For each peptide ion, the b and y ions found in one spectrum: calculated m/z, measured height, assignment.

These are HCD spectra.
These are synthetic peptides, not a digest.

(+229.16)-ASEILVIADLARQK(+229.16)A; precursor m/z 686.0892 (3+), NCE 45
301.207 390 b1
366.240 30 y4 2+
388.239 240 b2
401.758 30 y5 2+
447.313 220 y2
458.301 579 y6 2+
515.814 20 y7 2+
517.282 999 b3
551.333 20 y8 2+
575.371 200 y3
607.875 30 y9 2+
630.366 869 b4
657.409 30 y10 2+
713.951 30 y11 2+
731.473 20 y4
741.448 60 b12 2+
743.450 779 b5
770.493 20 y12 2+
802.510 30 y5
805.477 10 b13 2+
842.518 320 b6
878.530 20 y14 2+
915.594 180 y6
955.603 50 b7
1026.640 20 b8
1030.621 60 y7
1101.658 100 y8
1141.667 60 b9
1214.742 140 y9
1313.810 100 y10
1426.894 60 y11

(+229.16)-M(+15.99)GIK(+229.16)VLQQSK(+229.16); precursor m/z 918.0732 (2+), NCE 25
376.276 519 y1
377.206 500 b1
463.308 639 y2
591.366 579 y3
701.463 270 y8 2+
719.425 759 y4
729.974 599 y9 2+
832.509 999 y5
904.569 330 b4
931.577 669 y6
1003.637 450 b5
1116.722 549 b6
1244.780 320 b7
1288.835 460 y7
1372.839 410 b8
1458.941 559 y9
1459.871 320 b9

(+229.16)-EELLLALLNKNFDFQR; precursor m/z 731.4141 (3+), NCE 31
175.119 176 y1
303.178 29 y2
359.213 59 b1
450.246 500 y3
477.743 88 y7 2+
534.765 118 y8 2+
565.273 176 y4
591.307 147 y9 2+
601.339 206 b3
647.849 118 y10 2+
683.367 88 y11 2+
714.424 588 b4
740.950 59 b11 2+
814.485 59 b12 2+
826.384 676 y6
871.998 147 b13 2+
898.545 999 b6
954.479 264 y7
1011.629 529 b7
1068.522 676 y8
1124.713 147 b8
1181.606 294 y9
1238.756 88 b9
1294.690 88 y10
1365.727 118 y11